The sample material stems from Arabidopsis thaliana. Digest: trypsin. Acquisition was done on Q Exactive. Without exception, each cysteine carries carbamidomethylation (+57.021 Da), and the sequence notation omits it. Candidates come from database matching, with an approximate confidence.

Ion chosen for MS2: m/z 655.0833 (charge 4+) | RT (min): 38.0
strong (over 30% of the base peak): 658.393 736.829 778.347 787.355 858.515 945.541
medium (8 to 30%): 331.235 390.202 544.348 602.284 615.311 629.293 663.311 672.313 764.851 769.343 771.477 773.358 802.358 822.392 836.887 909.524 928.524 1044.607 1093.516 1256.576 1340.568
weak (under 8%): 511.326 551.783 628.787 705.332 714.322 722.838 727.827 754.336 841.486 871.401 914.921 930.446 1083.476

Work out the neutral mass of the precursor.
Using (m/z − 1.00728) × 4, the mass is 2616.304 Da.

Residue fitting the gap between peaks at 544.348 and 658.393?
Measured gap 114.045 versus residue mass 114.043: a match to asparagine (N).

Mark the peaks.
y3 at 331.235 | y5 at 544.348 | y6 at 658.393 | y7 at 771.477 | y8 at 858.515 | y9 at 945.541 | y10 at 1044.607 | b4 at 390.202 | b6 at 602.284 | b8 at 802.358 | b9 at 930.446 | b10 at 1093.516 | b11 at 1256.576 | b11(2+) at 628.787 | b12(2+) at 672.313 | b13(2+) at 736.829 | b14(2+) at 787.355 | b15(2+) at 836.887 | y8-17 at 841.486 | y9-17 at 928.524 | b12-18(2+) at 663.311 | b13-18(2+) at 727.827 | b14-18(2+) at 778.347 | b16-18(2+) at 871.401 | b17-18(2+) at 914.921 | b11(2+) iso1 at 629.293

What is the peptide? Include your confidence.
SKSSPDAEKYYSETVSSLNNVLAK - 99%

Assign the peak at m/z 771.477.
Assignment for m/z 771.477: y7, i.e. the last 7 residues (LNNVLAK), charge 1+.

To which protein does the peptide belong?
Oxygen-evolving enhancer protein 3-2, chloroplastic (PSBQ2, Q41932), residues 205 to 228 (not unique: other genes encoding it, 1).

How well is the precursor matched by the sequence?
Calculated m/z 655.0802 implies an error of +4.7 ppm.

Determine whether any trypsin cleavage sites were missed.
2 in total, after K2 and K9.